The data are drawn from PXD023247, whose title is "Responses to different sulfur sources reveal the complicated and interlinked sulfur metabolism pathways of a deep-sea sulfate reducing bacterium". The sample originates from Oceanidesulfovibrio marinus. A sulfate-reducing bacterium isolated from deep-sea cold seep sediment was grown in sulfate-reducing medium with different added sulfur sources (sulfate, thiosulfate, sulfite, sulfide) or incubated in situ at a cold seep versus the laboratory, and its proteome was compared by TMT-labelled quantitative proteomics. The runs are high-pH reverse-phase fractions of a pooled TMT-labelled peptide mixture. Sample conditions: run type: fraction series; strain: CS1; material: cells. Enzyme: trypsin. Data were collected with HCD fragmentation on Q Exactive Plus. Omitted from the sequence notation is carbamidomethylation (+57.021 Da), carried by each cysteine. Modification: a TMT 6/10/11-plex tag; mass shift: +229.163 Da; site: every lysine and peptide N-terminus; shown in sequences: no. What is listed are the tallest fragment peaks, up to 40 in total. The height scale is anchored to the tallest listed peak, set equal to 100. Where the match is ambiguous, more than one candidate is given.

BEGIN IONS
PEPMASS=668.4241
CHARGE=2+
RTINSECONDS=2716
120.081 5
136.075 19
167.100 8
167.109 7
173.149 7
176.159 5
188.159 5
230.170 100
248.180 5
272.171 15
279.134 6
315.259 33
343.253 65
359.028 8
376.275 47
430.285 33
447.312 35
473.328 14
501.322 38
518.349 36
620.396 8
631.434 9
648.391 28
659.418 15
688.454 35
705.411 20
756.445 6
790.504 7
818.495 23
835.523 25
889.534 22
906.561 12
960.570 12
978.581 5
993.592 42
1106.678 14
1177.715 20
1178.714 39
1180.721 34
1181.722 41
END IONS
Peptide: LSAFGLAAK (secure)
Modifications: only the fixed ones
Formula: C57[13C]8H108N12[15N]2O15
Theoretical neutral mass: 1334.8328 Da
Precursor error: +0.7 ppm
Matched intensity: 73%
Bond coverage: 8 of 8
Neutral mass: 1334.834 Da
Specificity: one end was not made by the enzyme
Ions assigned:
  230.170 intact tag
  343.253 b1
  376.275 y1
  993.592 y8
  501.322 b3
  518.349 y3
  688.454 y5
  447.312 y2
  315.259 a1
  430.285 b2
  648.391 b4
  835.523 y6
  818.495 b6
  889.534 b7
  705.411 b5
  659.418 precursor-H2O^2
  473.328 a3
  906.561 y7
  960.570 b8
  631.434 y4
  620.396 a4
  790.504 a6
  120.081 imm F